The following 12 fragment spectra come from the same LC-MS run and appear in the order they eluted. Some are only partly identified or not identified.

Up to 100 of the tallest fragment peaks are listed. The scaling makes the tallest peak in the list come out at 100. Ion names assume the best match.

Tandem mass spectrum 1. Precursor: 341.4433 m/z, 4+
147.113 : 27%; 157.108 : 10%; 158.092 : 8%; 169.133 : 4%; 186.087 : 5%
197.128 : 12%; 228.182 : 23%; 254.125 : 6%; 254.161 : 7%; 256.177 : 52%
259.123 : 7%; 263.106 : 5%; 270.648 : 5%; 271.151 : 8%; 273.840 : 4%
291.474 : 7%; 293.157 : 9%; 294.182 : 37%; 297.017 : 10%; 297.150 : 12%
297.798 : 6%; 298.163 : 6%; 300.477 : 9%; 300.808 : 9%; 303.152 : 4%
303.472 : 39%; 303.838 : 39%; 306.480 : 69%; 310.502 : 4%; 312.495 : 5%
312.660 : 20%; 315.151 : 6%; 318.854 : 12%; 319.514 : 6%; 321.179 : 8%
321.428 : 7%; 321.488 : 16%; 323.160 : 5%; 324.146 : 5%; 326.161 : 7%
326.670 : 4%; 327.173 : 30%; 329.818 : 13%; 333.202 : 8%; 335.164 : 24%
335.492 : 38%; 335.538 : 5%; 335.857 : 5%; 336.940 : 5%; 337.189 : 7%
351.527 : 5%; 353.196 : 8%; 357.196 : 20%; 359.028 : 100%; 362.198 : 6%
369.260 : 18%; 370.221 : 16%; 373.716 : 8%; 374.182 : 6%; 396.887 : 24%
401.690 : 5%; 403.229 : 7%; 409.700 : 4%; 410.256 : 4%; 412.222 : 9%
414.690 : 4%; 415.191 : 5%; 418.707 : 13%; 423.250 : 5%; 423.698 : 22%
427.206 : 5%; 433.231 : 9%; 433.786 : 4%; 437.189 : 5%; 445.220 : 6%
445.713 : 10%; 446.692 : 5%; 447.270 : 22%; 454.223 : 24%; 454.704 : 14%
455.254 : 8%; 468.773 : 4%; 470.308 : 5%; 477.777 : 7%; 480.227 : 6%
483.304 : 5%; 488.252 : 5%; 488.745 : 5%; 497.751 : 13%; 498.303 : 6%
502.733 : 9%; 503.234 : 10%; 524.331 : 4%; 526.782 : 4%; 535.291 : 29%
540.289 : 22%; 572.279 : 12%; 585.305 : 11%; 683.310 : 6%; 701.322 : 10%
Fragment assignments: 147.11 is y1 +K | 294.18 is y2 +F | 433.23 is y7++ | 497.75 is y8++ +E | 256.18 is b2 +RV | 369.26 is b3 +L | 498.30 is b4 +E | 477.78 is b8++ | 318.85 is b8+++ | 535.29 is b9++ +D | 357.20 is b9+++ | 488.75 is y8-H2O++ | 468.77 is b8-H2O++ | 526.78 is b9-NH3++ | 228.18 is a2 | 470.31 is a4 | 336.94 is parent-H2O++++ | 337.19 is parent-NH3++++
Interpretation: RVLEKRGDDFK, highly likely
Modifications: none | Calculated monoisotopic mass: 1361.7415 Da | Species: Homo sapiens

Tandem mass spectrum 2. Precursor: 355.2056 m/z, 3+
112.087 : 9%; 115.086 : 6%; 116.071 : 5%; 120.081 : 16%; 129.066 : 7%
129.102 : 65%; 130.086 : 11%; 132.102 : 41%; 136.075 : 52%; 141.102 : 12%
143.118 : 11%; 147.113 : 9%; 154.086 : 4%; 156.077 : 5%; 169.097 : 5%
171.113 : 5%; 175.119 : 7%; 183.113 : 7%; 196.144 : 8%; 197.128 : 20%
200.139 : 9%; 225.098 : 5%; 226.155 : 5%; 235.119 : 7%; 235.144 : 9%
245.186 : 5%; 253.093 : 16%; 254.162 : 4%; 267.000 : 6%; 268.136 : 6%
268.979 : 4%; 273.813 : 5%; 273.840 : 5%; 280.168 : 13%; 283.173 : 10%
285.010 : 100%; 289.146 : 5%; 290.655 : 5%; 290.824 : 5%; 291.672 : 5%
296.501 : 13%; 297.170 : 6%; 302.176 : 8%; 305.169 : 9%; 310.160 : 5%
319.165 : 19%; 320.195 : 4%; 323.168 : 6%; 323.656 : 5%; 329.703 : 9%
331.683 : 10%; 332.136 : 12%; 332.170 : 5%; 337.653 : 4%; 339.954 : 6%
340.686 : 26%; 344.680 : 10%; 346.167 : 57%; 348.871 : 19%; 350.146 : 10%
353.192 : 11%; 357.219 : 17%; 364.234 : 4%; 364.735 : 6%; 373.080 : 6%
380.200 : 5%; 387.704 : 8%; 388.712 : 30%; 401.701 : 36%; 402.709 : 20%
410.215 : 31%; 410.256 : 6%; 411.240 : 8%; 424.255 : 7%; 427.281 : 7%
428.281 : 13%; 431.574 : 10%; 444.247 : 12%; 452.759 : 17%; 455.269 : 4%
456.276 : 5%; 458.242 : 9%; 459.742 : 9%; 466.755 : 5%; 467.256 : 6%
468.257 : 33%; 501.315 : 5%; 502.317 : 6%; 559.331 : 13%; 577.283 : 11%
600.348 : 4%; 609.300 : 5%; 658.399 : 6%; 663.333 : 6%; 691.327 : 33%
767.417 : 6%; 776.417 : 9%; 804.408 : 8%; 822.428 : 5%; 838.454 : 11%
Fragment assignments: 132.10 is y1 +L | 245.19 is y2 +L | 767.42 is y6 | 838.45 is y7 +A | 468.26 is y8++ +P | 226.16 is b2 +KP | 353.19 is b6++ | 410.22 is b7++ +N | 466.76 is b8++ +L | 459.74 is y8-NH3++ | 280.17 is b3-NH3 | 344.68 is b6-NH3++ | 401.70 is b7-NH3++ | 458.24 is b8-NH3++ | 112.09 is immonium R-NH3
Interpretation: KPADRHNLL, highly likely
Modifications: none | Calculated monoisotopic mass: 1062.5934 Da | Species: Homo sapiens

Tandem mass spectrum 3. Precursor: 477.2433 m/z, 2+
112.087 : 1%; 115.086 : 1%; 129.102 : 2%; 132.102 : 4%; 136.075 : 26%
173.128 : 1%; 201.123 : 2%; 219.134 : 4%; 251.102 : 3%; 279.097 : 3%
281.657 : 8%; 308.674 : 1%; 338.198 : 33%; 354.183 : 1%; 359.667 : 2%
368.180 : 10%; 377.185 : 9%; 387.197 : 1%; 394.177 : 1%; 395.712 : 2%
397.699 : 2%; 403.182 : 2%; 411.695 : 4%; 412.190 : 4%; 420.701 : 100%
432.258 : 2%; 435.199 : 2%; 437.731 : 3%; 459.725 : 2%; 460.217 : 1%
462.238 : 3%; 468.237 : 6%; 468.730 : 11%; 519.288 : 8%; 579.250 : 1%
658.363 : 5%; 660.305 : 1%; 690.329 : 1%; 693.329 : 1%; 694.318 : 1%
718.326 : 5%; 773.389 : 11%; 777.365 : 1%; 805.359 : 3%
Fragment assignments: 132.10 is y1 +L | 219.13 is y2 +S | 432.26 is y4 +GR | 519.29 is y5 +S | 338.20 is y6++ +R | 395.71 is y7++ +D | 279.10 is b2 +YD | 435.20 is b3 +R | 579.25 is b5 +SG | 368.18 is b6++ +R | 411.70 is b7++ +S | 201.12 is y2-H2O | 658.36 is y6-NH3 | 773.39 is y7-NH3 | 387.20 is y7-NH3++ | 718.33 is b6-NH3 | 359.67 is b6-NH3++ | 805.36 is b7-NH3 | 403.18 is b7-NH3++ | 251.10 is a2 | 468.24 is parent-H2O++ | 468.73 is parent-NH3++ | 112.09 is immonium R-NH3 | 136.08 is immonium Y
Interpretation: YDRSGRSL, almost certain
Modifications: none | Calculated monoisotopic mass: 952.4726 Da | Species: Homo sapiens

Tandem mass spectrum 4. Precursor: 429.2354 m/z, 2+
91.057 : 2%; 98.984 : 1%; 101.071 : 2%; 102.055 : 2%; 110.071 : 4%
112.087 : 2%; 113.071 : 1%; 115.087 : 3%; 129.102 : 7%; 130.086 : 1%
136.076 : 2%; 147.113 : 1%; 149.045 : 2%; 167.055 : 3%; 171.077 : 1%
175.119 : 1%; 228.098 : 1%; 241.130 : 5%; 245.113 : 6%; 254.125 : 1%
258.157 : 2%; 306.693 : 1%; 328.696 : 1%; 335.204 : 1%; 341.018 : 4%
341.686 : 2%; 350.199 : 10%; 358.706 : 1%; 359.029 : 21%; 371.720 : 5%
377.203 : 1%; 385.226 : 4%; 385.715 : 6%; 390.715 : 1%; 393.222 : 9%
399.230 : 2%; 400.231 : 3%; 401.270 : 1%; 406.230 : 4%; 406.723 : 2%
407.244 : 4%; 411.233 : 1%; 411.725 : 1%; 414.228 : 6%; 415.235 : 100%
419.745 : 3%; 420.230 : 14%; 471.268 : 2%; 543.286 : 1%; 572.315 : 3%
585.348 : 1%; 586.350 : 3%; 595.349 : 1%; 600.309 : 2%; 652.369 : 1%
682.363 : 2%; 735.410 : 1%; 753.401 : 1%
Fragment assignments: no ion series assigned
Interpretation: unidentified

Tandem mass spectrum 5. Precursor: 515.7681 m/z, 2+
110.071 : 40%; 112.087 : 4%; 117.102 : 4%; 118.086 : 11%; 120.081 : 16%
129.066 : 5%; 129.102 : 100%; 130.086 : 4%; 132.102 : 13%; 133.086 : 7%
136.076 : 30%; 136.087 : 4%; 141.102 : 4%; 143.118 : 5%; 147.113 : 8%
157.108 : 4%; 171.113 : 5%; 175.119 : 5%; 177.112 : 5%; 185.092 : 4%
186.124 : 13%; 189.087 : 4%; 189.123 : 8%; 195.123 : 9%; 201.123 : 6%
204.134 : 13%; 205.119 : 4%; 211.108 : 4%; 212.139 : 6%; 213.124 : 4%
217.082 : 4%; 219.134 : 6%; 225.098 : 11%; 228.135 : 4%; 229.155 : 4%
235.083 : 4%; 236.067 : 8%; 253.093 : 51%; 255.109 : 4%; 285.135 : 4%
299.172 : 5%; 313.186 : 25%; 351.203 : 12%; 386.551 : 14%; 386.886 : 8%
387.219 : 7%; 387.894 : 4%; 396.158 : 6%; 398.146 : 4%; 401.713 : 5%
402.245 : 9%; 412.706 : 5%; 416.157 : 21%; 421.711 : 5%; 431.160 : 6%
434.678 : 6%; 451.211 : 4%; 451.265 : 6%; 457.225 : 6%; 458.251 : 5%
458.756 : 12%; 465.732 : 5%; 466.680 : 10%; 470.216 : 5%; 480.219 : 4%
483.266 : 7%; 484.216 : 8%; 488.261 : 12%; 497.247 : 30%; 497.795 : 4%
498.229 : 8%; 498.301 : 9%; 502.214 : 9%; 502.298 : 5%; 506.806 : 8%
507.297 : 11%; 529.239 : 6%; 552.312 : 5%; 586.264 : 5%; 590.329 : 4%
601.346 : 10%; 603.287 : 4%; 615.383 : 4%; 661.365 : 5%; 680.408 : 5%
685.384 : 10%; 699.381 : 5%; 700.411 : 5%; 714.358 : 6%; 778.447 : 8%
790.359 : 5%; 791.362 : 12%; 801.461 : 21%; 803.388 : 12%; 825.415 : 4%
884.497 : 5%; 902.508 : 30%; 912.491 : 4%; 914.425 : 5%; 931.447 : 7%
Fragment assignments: 118.09 is y1 +V | 189.12 is y2 +A | 502.30 is y5 +GKQ | 615.38 is y6 +L | 778.45 is y7 +Y | 458.25 is y8++ +H | 253.09 is b2 +DH | 416.16 is b3 +Y | 529.24 is b4 +L | 586.26 is b5 +G | 714.36 is b6 +K | 421.71 is b7++ +Q | 457.23 is b8++ +A | 171.11 is y2-H2O | 299.17 is y3-H2O | 235.08 is b2-H2O | 398.15 is b3-H2O | 412.71 is b7-H2O++ | 225.10 is a2 | 110.07 is immonium H | 136.08 is immonium Y
Interpretation: DHYLGKQAV, almost certain
Modifications: none | Calculated monoisotopic mass: 1029.5243 Da | Species: Homo sapiens

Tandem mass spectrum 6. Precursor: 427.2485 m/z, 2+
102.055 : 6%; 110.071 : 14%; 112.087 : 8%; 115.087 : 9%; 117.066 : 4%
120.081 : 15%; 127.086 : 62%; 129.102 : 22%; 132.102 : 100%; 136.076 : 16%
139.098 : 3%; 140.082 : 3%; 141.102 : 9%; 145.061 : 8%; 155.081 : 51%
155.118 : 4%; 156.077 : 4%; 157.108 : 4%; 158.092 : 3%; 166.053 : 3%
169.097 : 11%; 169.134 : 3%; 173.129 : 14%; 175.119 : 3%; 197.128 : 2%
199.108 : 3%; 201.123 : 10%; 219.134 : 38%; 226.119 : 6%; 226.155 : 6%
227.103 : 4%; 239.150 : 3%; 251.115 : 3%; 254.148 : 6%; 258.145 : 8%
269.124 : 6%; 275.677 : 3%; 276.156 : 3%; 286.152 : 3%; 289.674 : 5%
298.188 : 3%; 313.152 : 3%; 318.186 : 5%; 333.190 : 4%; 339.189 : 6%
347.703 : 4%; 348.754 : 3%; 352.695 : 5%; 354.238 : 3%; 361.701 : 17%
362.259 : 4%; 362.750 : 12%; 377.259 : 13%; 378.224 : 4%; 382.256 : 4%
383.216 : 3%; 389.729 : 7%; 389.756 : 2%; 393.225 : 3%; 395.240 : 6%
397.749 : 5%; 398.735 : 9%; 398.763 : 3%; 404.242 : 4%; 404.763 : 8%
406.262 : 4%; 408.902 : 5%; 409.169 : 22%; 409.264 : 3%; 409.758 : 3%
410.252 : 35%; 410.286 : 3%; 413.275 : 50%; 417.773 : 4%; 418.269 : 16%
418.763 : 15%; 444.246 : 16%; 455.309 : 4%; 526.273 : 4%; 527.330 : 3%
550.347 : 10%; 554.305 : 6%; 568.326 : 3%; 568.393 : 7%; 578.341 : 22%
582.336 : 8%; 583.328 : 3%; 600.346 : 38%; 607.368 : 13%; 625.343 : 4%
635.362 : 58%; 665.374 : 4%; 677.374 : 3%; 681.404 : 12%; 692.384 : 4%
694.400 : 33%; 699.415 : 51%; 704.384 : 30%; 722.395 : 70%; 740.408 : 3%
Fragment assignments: no ion series assigned
Interpretation: unknown

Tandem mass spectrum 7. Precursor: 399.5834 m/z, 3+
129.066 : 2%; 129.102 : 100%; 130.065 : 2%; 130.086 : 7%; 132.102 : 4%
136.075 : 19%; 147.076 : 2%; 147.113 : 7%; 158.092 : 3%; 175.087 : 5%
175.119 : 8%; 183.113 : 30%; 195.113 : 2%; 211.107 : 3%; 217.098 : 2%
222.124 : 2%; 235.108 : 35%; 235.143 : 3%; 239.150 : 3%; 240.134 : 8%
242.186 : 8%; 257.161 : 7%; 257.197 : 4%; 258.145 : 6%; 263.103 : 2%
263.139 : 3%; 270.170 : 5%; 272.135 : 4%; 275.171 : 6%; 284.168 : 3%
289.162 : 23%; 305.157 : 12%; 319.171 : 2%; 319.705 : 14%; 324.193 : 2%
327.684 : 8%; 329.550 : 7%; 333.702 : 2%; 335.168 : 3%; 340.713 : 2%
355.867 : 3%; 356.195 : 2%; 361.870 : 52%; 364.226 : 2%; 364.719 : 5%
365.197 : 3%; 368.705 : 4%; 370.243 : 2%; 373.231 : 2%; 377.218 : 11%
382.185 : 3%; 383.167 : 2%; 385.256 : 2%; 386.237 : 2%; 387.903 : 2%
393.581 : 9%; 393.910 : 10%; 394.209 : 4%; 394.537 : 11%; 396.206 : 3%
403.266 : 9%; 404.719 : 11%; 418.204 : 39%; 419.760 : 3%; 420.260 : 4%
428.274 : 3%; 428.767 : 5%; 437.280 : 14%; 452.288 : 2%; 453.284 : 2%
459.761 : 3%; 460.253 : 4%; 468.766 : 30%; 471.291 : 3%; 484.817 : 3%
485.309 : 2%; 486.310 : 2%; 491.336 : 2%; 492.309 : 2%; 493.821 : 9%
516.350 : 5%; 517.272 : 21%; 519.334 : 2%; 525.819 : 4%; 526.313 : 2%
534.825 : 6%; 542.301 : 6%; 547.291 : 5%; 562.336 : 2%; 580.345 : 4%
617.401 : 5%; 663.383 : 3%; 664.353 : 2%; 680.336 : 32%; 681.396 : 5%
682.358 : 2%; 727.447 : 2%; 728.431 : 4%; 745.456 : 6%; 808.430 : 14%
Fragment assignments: 147.11 is y1 +K | 275.17 is y2 +Q | 403.27 is y3 +K | 516.35 is y4 +L | 617.40 is y5 +T | 745.46 is y6 +Q | 373.23 is y6++ | 437.28 is y7++ +K | 493.82 is y8++ +L | 329.55 is y8+++ | 211.11 is b2 +[Gln->pyro-Glu]-QV | 324.19 is b3 +L | 452.29 is b4 +K | 580.35 is b5 +Q | 681.40 is b6 +T | 525.82 is b9++ +LKQ | 129.10 is y1-H2O | 130.09 is y1-NH3 | 257.16 is y2-H2O | 258.15 is y2-NH3 | 385.26 is y3-H2O | 386.24 is y3-NH3 | 727.45 is y6-H2O | 728.43 is y6-NH3 | 364.23 is y6-H2O++ | 364.72 is y6-NH3++ | 428.27 is y7-H2O++ | 428.77 is y7-NH3++ | 484.82 is y8-H2O++ | 485.31 is y8-NH3++ | 562.34 is b5-H2O | 663.38 is b6-H2O | 183.11 is a2 | 393.58 is parent-H2O+++ | 393.91 is parent-NH3+++ | 370.24 is int(LKQ) | 471.29 is int(LKQT)
Interpretation: [Gln->pyro-Glu]-QVLKQTLKQK, almost certain
Modifications: cyclisation to pyroglutamate on the N-terminus | Calculated monoisotopic mass: 1195.7289 Da | Species: Homo sapiens
Likely interfering peptide: DFKKYVENR, 3+, precursor 400.21. Ions: 175.12 is y1 | 263.10 is b2 | 289.16 is y2 | 418.20 is y3 | 517.27 is y4 | 680.34 is y5 | 682.36 is b5 | 808.43 is y6

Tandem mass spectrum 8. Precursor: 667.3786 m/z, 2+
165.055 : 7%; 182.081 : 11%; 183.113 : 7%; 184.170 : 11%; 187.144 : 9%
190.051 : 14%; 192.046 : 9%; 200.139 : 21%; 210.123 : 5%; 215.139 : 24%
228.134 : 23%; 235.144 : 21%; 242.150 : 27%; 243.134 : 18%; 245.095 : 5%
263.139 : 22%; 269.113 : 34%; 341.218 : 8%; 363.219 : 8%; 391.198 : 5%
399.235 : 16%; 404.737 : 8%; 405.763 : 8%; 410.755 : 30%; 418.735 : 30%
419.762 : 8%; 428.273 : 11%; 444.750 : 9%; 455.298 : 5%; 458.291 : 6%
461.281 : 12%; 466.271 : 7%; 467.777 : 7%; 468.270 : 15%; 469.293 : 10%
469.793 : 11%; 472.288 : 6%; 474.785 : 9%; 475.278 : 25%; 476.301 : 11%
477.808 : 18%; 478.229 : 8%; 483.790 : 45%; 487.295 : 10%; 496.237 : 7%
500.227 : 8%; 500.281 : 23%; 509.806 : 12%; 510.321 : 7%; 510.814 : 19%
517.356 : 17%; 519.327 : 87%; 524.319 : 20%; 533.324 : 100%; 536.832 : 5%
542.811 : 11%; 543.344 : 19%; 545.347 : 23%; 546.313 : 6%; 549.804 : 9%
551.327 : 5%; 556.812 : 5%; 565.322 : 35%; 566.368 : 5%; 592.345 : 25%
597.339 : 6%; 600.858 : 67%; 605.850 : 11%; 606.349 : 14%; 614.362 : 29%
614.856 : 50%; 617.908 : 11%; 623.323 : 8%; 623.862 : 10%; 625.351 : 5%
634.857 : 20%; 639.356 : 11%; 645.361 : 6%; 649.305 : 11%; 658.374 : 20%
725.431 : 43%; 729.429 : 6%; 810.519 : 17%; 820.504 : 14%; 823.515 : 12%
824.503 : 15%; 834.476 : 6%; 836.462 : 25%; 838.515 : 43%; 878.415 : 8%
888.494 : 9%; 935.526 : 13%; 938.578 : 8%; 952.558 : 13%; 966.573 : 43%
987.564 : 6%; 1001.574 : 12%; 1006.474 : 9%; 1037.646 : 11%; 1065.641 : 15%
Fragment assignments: no ion series assigned
Interpretation: none found

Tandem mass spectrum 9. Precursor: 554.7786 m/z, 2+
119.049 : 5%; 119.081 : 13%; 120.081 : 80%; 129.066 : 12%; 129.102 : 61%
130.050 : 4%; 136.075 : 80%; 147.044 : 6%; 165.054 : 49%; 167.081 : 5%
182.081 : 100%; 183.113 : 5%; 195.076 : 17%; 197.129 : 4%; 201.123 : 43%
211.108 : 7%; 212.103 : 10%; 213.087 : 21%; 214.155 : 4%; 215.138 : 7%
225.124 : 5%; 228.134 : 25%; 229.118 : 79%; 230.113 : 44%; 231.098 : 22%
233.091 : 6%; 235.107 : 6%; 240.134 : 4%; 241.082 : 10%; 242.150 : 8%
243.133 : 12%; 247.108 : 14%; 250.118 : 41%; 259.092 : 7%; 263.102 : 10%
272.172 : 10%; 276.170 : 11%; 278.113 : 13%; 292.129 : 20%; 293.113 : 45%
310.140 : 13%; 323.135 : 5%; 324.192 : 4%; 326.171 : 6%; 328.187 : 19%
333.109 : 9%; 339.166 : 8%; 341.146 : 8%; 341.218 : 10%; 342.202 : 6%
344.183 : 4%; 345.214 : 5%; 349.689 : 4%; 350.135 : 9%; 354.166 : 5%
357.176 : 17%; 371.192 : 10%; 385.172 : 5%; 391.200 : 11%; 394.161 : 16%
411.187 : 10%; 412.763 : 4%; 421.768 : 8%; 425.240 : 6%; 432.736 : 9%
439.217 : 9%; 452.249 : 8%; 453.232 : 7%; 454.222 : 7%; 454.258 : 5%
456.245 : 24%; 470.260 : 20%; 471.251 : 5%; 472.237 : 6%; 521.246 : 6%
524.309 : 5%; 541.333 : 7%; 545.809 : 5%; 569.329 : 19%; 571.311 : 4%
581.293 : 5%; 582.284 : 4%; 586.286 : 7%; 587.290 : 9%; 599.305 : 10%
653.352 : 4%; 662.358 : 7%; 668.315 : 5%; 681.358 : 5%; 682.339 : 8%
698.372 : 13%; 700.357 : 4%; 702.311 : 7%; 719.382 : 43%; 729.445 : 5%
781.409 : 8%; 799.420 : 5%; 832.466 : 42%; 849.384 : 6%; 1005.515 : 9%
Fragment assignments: 182.08 is y1 +Y | 310.14 is y2 +Q | 411.19 is y3 +T | 229.12 is b2 +VE | 328.19 is b3 +V | 456.25 is b4 +Q | 569.33 is b5 +L | 698.37 is b6 +E | 799.42 is b7 +T | 292.13 is y2-H2O | 293.11 is y2-NH3 | 394.16 is y3-NH3 | 211.11 is b2-H2O | 439.22 is b4-NH3 | 781.41 is b7-H2O | 201.12 is a2 | 541.33 is a5 | 326.17 is int(LET-H2O) | 339.17 is int(EVQ-H2O) | 341.22 is int(VQL) | 344.18 is int(LET) | 357.18 is int(EVQ) | 371.19 is int(QLE) | 470.26 is int(EVQL) | 472.24 is int(QLET) | 136.08 is immonium Y
Interpretation: VEVQLETQY, almost certain
Modifications: none | Calculated monoisotopic mass: 1107.5448 Da | Species: Homo sapiens

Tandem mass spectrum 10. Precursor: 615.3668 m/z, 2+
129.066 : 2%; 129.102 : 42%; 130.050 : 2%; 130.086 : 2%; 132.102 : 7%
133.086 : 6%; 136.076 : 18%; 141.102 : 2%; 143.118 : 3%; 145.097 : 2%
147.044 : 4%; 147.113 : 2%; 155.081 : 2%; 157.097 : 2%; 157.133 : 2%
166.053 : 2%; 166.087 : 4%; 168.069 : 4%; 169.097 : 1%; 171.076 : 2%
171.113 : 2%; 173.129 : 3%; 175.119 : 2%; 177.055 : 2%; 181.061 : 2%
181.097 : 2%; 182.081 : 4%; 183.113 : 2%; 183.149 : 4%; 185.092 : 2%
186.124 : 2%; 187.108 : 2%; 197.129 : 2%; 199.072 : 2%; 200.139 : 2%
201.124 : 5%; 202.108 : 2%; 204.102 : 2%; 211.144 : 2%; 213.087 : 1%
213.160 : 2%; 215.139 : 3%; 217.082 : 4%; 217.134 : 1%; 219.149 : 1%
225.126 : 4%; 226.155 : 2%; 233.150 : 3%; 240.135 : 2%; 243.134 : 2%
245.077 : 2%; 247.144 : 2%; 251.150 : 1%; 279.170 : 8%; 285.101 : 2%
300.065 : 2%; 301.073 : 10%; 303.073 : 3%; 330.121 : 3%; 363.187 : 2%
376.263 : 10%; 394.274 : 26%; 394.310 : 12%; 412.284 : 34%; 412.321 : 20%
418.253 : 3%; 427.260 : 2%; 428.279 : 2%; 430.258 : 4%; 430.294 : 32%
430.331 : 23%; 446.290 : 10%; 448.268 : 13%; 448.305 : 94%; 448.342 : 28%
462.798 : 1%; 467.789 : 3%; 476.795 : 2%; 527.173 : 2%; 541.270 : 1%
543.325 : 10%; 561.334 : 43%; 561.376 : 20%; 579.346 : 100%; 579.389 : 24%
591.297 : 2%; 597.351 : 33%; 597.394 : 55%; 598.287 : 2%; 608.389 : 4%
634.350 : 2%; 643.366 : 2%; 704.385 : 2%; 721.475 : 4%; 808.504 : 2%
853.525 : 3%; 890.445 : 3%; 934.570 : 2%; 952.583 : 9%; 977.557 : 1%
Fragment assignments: no ion series assigned
Interpretation: no peptide assigned

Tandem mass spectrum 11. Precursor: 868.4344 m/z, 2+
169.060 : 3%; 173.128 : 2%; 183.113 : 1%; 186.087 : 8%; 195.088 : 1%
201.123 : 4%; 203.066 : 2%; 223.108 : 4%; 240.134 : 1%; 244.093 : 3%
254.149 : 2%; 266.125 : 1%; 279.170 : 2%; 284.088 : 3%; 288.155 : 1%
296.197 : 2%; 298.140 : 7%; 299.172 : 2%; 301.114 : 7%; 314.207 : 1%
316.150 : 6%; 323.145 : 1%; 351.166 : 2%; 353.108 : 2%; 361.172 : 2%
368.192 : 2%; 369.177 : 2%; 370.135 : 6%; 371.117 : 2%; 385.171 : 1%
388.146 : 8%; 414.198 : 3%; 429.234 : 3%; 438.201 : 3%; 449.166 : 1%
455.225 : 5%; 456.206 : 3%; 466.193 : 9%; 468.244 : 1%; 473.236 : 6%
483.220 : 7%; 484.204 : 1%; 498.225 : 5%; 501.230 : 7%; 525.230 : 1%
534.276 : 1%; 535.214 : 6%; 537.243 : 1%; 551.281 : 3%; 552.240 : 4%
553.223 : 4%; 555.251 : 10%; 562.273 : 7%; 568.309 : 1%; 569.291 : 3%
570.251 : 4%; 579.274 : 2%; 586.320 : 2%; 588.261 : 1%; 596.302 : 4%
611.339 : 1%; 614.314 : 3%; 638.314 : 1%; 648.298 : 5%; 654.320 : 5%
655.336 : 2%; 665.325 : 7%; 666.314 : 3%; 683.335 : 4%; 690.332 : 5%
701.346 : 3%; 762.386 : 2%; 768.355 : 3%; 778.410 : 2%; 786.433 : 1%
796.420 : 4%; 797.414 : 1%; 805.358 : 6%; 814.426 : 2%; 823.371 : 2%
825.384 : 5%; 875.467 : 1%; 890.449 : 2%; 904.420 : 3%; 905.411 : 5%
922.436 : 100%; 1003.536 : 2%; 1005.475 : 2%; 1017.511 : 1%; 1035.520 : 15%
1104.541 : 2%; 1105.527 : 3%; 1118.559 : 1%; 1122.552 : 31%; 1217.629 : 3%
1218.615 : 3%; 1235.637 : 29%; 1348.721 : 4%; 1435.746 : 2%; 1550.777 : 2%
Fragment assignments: no ion series assigned
Interpretation: no confident match

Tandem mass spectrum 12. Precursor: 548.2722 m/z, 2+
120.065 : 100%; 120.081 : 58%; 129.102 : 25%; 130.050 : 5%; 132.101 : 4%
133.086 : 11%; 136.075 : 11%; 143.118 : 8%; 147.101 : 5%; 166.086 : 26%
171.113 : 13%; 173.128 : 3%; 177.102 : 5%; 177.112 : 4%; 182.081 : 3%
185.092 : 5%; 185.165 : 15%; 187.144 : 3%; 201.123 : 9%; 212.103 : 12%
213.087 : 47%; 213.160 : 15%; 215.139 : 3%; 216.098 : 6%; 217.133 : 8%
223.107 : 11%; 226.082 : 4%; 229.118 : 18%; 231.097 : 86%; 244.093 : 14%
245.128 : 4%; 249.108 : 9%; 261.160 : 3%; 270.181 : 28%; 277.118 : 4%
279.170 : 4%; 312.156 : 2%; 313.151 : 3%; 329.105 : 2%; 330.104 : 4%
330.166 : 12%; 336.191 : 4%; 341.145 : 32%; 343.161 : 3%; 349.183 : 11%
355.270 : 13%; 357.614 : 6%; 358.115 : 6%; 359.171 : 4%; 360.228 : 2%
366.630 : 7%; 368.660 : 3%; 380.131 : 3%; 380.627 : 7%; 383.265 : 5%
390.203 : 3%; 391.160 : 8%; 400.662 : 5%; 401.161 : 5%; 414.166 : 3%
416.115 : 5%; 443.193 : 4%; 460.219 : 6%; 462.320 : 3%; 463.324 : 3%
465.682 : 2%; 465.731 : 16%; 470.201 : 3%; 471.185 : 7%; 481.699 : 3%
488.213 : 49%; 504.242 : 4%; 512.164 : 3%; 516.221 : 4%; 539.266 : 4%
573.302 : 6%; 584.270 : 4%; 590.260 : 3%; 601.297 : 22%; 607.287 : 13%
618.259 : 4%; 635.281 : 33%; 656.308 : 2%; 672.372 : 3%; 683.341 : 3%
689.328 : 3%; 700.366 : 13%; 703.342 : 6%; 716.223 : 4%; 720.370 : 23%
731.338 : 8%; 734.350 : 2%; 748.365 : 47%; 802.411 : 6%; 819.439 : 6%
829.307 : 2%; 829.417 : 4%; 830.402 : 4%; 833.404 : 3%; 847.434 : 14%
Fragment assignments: 120.07 is y1 +T | 249.11 is y2 +E | 245.13 is b2 +FP | 359.17 is b3 +N | 488.21 is b4 +E | 635.28 is b5 +F | 748.37 is b6 +I | 847.43 is b7 +V | 231.10 is y2-H2O | 330.17 is y3-H2O | 833.40 is y7-H2O | 470.20 is b4-H2O | 471.19 is b4-NH3 | 618.26 is b5-NH3 | 731.34 is b6-NH3 | 829.42 is b7-H2O | 830.40 is b7-NH3 | 217.13 is a2 | 460.22 is a4 | 607.29 is a5 | 720.37 is a6 | 819.44 is a7 | 539.27 is parent-H2O++ | 185.17 is int(IV-CO) | 201.12 is int(VE-CO) | 212.10 is int(PN) | 213.16 is int(IV) | 216.10 is int(NE-CO) | 226.08 is int(NE-H2O) | 229.12 is int(VE) | 244.09 is int(NE) | 261.16 is int(FI) | 277.12 is int(EF) | 341.15 is int(PNE) | 360.23 is int(FIV) | 390.20 is int(EFI) | 391.16 is int(NEF) | 504.24 is int(NEFI) | 601.30 is int(PNEFI) | 700.37 is int(PNEFIV) | 120.08 is immonium F
Interpretation: FPNEFIVET, almost certain
Modifications: none | Calculated monoisotopic mass: 1094.5284 Da | Species: Homo sapiens

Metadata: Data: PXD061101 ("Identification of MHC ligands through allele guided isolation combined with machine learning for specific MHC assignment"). Origin (species): Homo sapiens. Experimental condition: strain: LP-1; material: cell line MHC class I immunopeptides; extract: 35% acetonitrile C18 elution. No protease step here; the peptides were measured undigested. Mass spectrometer: Q Exactive. Fragmentation method: HCD.